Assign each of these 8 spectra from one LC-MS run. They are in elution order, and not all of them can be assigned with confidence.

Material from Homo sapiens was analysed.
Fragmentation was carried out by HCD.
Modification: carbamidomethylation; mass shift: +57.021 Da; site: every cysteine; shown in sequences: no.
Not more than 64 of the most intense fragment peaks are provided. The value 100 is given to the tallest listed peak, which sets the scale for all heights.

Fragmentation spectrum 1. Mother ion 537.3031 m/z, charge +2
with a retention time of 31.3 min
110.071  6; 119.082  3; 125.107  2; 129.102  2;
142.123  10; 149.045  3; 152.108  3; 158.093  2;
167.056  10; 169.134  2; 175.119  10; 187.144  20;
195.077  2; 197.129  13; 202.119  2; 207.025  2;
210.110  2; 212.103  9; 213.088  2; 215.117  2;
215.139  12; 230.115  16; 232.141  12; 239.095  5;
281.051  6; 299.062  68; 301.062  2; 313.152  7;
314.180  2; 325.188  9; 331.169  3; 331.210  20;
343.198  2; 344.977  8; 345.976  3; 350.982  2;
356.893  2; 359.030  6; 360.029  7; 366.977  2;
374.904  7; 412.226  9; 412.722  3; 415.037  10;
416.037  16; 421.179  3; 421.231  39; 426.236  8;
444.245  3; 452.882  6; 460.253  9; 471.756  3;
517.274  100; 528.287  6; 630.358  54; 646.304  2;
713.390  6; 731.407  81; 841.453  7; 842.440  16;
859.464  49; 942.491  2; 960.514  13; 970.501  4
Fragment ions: 158.093 (y1-NH3), 175.119 (y1), 187.144 (a2), 197.129 (b2-H2O), 202.119 (int TQ-CO), 212.103 (int TQ-H2O), 215.117 (y2-NH3), 215.139 (b2), 230.115 (int TQ), 232.141 (y2), 314.180 (y3-NH3), 325.188 (b3-H2O), 331.210 (y3), 343.198 (b3), 421.231 (y8-H2O++), 426.236 (b4-H2O), 444.245 (b4), 460.253 (y4), 471.756 (y9-H2O++), 517.274 (y5), 630.358 (y6), 713.390 (y7-H2O), 731.407 (y7), 841.453 (y8-H2O), 842.440 (y8-NH3), 859.464 (y8), 960.514 (y9)
Peptide call: LTQTLGEVGR (firm)
Modifications: none
Matched intensity: 69%
Order not fixed by the main ion series: none

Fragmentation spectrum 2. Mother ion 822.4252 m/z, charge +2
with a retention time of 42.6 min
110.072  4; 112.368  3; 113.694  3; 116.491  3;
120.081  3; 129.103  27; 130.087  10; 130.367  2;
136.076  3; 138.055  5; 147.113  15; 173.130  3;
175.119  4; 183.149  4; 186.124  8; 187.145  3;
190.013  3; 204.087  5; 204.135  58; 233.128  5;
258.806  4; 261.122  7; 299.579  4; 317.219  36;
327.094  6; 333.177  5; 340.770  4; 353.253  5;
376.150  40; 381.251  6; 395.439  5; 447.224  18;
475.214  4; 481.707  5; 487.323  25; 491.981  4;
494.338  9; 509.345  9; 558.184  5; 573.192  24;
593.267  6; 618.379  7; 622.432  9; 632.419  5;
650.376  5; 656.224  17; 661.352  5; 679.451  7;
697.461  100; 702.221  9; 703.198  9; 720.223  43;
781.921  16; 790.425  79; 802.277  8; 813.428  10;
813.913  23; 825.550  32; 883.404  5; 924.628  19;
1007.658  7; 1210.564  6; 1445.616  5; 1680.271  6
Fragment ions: 129.103 (y1-H2O), 130.087 (y1-NH3), 147.113 (y1), 186.124 (y2-H2O), 204.135 (y2), 317.219 (y3), 381.251 (int PLGL), 487.323 (y5), 697.461 (y7), 702.221 (b6-H2O), 703.198 (b6-NH3), 720.223 (b6), 802.277 (b7-NH3), 813.428 (parent-H2O++), 813.913 (parent-NH3++), 825.550 (y8), 924.628 (y9)
Peptide call: (+43.01)-N(+0.98)SDNNMVKPLGLLGK (fair); else (+43.01)-NSDN(+0.98)NMVKPLGLLGK (speculative); else (+43.01)-NSDNN(+0.98)MVKPLGLLGK (speculative)
Same sequence; the site is what is uncertain.

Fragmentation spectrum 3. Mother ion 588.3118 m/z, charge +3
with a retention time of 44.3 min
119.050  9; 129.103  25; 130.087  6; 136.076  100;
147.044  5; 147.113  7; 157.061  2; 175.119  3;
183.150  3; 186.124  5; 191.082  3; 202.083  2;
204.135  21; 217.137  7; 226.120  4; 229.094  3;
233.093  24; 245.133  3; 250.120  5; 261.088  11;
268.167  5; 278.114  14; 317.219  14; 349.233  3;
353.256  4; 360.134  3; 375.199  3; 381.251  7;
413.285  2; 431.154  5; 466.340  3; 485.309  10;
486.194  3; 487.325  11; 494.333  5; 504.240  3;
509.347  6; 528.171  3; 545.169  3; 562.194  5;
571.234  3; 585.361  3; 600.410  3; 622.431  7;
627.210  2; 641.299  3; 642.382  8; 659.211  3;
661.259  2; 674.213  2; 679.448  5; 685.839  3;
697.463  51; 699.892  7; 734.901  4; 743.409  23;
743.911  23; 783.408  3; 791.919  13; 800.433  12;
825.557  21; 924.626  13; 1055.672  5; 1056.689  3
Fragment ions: 129.103 (y1-H2O), 130.087 (y1-NH3), 136.076 (imm. Y), 147.113 (y1), 186.124 (y2-H2O), 202.083 (int NS), 204.135 (y2), 229.094 (int NN), 250.120 (a2), 261.088 (b2-NH3), 268.167 (int PLG), 278.114 (b2), 317.219 (y3), 349.233 (y7++), 360.134 (int NNM), 381.251 (int PLGL), 413.285 (y8++), 431.154 (int NSDN), 487.325 (y5), 494.333 (int PLGLL), 585.361 (y11++), 600.410 (y6), 642.382 (y12++), 697.463 (y7), 699.892 (y13++), 734.901 (y14-NH3++), 743.409 (y14++), 743.911 (y14++ 13C), 791.919 (y15-NH3++), 800.433 (y15++), 825.557 (y8), 924.626 (y9), 1055.672 (y10)
Peptide call: YNSDNNMVKPLGLLGK (firm)
Modifications: none
Matched intensity: 76%
Order not fixed by the main ion series: G12-L13

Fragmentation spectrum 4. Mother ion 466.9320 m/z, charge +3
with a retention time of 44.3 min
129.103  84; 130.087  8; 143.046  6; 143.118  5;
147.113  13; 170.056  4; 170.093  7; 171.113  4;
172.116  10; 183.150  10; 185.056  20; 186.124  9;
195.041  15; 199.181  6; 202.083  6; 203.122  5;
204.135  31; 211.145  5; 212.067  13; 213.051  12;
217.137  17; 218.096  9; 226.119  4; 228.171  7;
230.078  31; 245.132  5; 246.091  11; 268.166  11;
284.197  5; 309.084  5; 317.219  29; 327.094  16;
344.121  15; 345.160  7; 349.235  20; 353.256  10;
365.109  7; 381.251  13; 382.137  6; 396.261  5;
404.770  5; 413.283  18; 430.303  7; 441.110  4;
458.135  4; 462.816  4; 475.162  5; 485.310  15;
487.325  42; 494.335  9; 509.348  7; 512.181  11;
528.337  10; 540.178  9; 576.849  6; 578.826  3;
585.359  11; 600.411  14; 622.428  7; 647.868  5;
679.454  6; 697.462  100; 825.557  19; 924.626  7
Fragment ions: 129.103 (y1-H2O), 130.087 (y1-NH3), 143.118 (int LG-CO), 147.113 (y1), 171.113 (int LG), 183.150 (int PL-CO), 186.124 (y2-H2O), 202.083 (a2), 204.135 (y2), 211.145 (int PL), 212.067 (b2-H2O), 213.051 (b2-NH3), 218.096 (int NM-CO), 228.171 (int VK), 230.078 (b2), 246.091 (int NM), 268.166 (int PLG), 284.197 (int LGL), 317.219 (y3), 327.094 (b3-NH3), 344.121 (b3), 345.160 (int NMV), 349.235 (y7++), 381.251 (int PLGL), 396.261 (int KPLG), 404.770 (y8-NH3++), 413.283 (y8++), 430.303 (y4), 458.135 (b4-NH3), 462.816 (y9++), 475.162 (b4), 487.325 (y5), 494.335 (int PLGLL), 528.337 (y10++), 576.849 (y11-NH3++), 585.359 (y11++), 600.411 (y6), 697.462 (y7), 825.557 (y8), 924.626 (y9)
Peptide call: DNNMVKPLGLLGK (firm)
Modifications: none
Matched intensity: 77%
Order not fixed by the main ion series: D1-N2

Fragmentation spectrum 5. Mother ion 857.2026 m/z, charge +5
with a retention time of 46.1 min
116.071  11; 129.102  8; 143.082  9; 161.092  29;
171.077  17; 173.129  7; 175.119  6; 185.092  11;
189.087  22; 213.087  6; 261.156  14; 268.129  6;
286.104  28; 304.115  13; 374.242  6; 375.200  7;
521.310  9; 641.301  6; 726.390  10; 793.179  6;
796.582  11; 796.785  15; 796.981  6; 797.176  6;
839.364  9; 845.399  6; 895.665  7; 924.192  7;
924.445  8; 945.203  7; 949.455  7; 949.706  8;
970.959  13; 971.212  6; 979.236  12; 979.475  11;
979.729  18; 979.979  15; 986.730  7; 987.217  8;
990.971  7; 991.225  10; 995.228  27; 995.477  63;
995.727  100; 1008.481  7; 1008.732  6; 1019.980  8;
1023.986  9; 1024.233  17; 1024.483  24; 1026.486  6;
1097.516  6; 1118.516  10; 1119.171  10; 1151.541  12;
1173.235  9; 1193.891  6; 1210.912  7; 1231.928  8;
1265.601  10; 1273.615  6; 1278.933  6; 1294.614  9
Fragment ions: 161.092 (a2), 171.077 (b2-H2O), 189.087 (b2), 286.104 (b3-H2O), 304.115 (b3), 796.582 (y34^5), 796.785 (y34^5 13C), 796.981 (y34^5 13C2), 797.176 (y34^5 13C3), 1118.516 (y28+++), 1151.541 (y20++), 1231.928 (y31+++), 1265.601 (y32+++), 1294.614 (y33+++)
Peptide call: TSDPSTLQVEMFCQREAERCTGASWQFATNGEKSLLF (tentative)

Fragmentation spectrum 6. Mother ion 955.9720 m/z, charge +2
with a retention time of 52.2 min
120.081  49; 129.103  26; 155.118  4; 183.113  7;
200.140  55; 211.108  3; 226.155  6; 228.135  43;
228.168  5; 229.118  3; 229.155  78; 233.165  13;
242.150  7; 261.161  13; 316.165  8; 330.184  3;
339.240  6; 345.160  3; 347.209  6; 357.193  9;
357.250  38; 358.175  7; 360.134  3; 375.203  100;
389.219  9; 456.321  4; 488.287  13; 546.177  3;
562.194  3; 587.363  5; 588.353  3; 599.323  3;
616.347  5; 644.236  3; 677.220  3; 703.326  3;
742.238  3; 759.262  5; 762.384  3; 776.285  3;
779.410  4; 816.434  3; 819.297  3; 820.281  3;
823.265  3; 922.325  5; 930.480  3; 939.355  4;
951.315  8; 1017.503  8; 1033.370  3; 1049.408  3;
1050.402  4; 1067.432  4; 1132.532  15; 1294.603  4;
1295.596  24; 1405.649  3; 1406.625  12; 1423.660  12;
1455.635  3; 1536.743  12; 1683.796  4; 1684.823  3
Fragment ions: 120.081 (imm. F), 200.140 (a2), 211.108 (b2-NH3), 226.155 (int KP), 228.135 (b2), 229.155 (y2), 233.165 (int LF-CO), 242.150 (int LQ), 261.161 (int LF), 339.240 (y3-H2O), 345.160 (int NMV), 347.209 (a3), 357.193 (b3-H2O), 357.250 (y3), 358.175 (b3-NH3), 360.134 (int NNM), 375.203 (b3), 389.219 (int FLQ), 456.321 (y4), 488.287 (b4), 587.363 (y5), 588.353 (a5), 599.323 (b5-NH3), 616.347 (b5), 703.326 (y12-H2O++), 762.384 (b6-NH3), 779.410 (b6), 930.480 (y8), 1017.503 (y9), 1132.532 (y10), 1295.596 (y11), 1405.649 (y12-H2O), 1406.625 (y12-NH3), 1423.660 (y12), 1455.635 (b12), 1536.743 (y13), 1683.796 (y14)
Peptide call: NLFLQYN(+0.98)SDNNMVKPL (good)
Modifications: deamidation on N7
Matched intensity: 82%
Order not fixed by the main ion series: N1-L2, D9-N11, P15-L16

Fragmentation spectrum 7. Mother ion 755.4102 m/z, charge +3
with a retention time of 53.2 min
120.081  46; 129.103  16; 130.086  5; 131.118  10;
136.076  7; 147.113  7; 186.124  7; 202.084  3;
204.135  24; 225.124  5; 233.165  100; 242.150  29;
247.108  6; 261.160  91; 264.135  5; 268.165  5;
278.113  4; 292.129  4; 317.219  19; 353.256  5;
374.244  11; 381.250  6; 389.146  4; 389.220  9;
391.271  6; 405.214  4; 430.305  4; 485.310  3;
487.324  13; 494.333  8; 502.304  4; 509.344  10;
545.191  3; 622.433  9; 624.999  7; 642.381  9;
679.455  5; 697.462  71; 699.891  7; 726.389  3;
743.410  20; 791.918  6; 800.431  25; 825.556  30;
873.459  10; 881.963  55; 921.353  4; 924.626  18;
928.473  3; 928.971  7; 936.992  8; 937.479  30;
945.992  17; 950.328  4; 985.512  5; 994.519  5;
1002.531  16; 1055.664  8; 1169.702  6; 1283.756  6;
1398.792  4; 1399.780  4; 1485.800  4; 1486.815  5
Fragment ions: 120.081 (imm. F), 129.103 (y1-H2O), 130.086 (y1-NH3), 136.076 (imm. Y), 147.113 (y1), 186.124 (y2-H2O), 202.084 (int NS), 204.135 (y2), 233.165 (a2), 242.150 (int LQ), 261.160 (b2), 264.135 (int QY-CO), 268.165 (int PLG), 278.113 (int YN), 292.129 (int QY), 317.219 (y3), 374.244 (b3), 381.250 (int PLGL), 389.220 (int FLQ), 405.214 (int LQY), 430.305 (y4), 487.324 (y5), 494.333 (int PLGLL), 502.304 (b4), 642.381 (y12++), 697.462 (y7), 699.891 (y13++), 743.410 (y14++), 791.918 (y15-NH3++), 800.431 (y15++), 825.556 (y8), 881.963 (y16++), 924.626 (y9), 936.992 (y17-H2O++), 937.479 (y17-NH3++), 945.992 (y17++), 1002.531 (y18++), 1055.664 (y10), 1169.702 (y11), 1283.756 (y12), 1398.792 (y13), 1485.800 (y14), 1486.815 (y14 13C)
Peptide call: LFLQYNSDNNMVKPLGLLGK (firm)
Modifications: none
Matched intensity: 87%
Order not fixed by the main ion series: L1-F2, P14-L15

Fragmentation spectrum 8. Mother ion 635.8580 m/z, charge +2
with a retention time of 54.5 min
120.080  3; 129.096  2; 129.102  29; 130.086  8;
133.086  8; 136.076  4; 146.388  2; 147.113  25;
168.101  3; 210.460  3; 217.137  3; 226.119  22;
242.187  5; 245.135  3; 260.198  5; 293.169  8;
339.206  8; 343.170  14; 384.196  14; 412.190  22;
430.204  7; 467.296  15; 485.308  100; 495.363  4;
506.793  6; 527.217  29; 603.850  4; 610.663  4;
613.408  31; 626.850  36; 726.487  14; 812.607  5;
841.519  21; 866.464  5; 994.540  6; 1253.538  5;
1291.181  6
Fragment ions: 129.102 (a1), 130.086 (y1-NH3), 147.113 (y1), 226.119 (int PQ), 242.187 (a2), 260.198 (y2), 430.204 (b3), 467.296 (y4-H2O), 485.308 (y4), 613.408 (y5), 626.850 (parent-H2O++), 726.487 (y6), 841.519 (y7)
Peptide call: (+43.01)-LLCDIKPQIK (good)
Modifications: carbamylation on the N-terminus
Matched intensity: 65%
Order not fixed by the main ion series: L1-C3, P7-Q8